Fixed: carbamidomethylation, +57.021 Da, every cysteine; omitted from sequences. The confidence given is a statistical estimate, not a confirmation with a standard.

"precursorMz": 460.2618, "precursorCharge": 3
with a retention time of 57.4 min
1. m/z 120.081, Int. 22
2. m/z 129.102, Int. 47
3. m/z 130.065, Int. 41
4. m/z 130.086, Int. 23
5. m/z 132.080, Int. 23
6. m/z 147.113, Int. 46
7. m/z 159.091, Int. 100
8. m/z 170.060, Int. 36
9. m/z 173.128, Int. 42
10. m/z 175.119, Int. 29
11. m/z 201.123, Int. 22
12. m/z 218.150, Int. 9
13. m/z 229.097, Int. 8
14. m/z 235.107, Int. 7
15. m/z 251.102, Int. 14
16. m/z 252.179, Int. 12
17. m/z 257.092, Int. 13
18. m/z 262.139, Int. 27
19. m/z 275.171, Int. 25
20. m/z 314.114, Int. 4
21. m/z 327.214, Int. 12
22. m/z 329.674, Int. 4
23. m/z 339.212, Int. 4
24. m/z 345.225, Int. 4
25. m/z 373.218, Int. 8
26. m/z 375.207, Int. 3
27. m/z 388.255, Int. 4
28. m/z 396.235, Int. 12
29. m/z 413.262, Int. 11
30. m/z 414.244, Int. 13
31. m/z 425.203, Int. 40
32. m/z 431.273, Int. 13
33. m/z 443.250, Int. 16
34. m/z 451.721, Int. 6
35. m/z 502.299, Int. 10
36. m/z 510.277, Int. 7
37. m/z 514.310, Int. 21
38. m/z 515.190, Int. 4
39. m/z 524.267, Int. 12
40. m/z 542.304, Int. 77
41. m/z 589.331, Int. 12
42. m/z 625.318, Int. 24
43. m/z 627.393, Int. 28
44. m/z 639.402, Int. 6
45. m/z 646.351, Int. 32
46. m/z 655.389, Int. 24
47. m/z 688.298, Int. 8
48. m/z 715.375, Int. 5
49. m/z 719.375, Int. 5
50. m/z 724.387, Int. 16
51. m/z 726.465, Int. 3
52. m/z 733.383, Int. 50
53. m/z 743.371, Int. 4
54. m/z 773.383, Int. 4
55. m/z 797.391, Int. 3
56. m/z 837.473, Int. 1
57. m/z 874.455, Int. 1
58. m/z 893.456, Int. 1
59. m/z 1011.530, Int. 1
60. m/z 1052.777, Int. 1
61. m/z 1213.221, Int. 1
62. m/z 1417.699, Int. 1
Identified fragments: 129.102 [y1-H2O] | 130.086 [y1-NH3] | 147.113 [y1] | 262.139 [y2] | 327.214 [b3] | 396.235 [b4-H2O] | 414.244 [b4] | 425.203 [y3] | 514.310 [a5] | 524.267 [y4] | 542.304 [b5] | 625.318 [y5] | 627.393 [a6] | 655.389 [b6] | 724.387 [y6] | 837.473 [y7]
What it could be:
- RAVSQIVTVYDK: 0.99
Mods: none | Calculated mass: 1377.7616 Da | Intensity explained: 40% | Cleavages seen: 9 of 11 | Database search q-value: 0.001 | Neutral mass: 1377.764 Da

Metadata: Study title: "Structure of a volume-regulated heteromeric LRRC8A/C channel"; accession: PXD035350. Organisms in this study: Homo sapiens and Mus musculus. The digesting enzyme was trypsin. Instrument: Orbitrap Exploris 480.